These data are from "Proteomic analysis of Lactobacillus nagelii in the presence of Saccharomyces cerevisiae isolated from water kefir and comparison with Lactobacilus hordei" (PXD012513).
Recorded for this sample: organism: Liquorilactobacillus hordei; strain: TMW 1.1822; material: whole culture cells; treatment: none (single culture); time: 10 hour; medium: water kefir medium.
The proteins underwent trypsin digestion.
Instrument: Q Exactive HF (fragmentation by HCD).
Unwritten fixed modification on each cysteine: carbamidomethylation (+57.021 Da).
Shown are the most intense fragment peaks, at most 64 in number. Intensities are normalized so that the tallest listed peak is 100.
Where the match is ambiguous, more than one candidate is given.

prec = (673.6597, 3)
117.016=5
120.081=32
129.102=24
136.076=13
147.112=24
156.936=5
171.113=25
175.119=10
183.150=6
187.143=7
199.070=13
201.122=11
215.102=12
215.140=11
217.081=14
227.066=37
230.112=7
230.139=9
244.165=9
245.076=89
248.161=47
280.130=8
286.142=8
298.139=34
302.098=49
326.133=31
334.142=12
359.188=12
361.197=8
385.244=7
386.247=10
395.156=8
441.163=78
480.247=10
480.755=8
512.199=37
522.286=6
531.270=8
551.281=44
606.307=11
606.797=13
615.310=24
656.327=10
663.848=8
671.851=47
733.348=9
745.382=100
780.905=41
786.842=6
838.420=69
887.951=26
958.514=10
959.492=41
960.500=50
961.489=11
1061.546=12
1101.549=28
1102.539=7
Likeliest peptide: EDVDAFLQGGNKPEAAETK (near certain, 99%)
Mods: none; Monoisotopic mass: 2017.9593 Da; Bonds covered: 8 of 18; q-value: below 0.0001; Observed mass: 2017.957 Da; Order not fixed by the main ion series: E1-D2, A5-F6, G9-E17
Peak labels: y1 +K at 147.112, y2 +T at 248.161, y11 at 1101.549, y11^2 at 551.281, y12^2 +Q at 615.310, y13^2 +L at 671.851, y15^2 +AF at 780.905, y16^2 +D at 838.420, y17^2 +V at 887.951, b2 +ED at 245.076, y1-H2O at 129.102, y3-H2O at 359.188, y12-H2O^2 at 606.307, y12-NH3^2 at 606.797, b2-H2O at 227.066, b3-H2O at 326.133, b4-H2O at 441.163, b5-H2O at 512.199, a2 at 217.081, internal DV at 215.102, internal PEA-H2O at 280.130, internal VDA at 286.142, internal PEA at 298.139, internal DAF at 334.142, imm. F at 120.081